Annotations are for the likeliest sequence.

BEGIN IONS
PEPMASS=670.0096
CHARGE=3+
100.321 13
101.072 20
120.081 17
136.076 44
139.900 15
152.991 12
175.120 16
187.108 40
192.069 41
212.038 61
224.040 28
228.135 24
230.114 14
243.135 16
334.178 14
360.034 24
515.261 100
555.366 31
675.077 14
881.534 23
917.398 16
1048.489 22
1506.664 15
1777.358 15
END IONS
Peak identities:
175.120	y(1)
515.261	y(4)
1048.489	y(8)
230.114	b(2)
917.398	y(7)-H2O
101.072	immonium Q
136.076	immonium Y
First choice: TQQYLLNVLEQYPQDR
Chance of being right: 0.90
Also possible: -
PTMs: none | Formula: C89H138N24O29 | Calculated monoisotopic mass: 2007.0062 Da | Matched intensity: 37% | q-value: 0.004 | Measured neutral mass: 2007.007 Da

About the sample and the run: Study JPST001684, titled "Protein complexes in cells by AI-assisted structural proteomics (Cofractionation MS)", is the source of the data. The analysed material came from Bacillus subtilis subsp. subtilis str. 168. The sample: strain: 168. Proteins were proteolysed with trypsin. The experiment used Q Exactive as its mass spectrometer.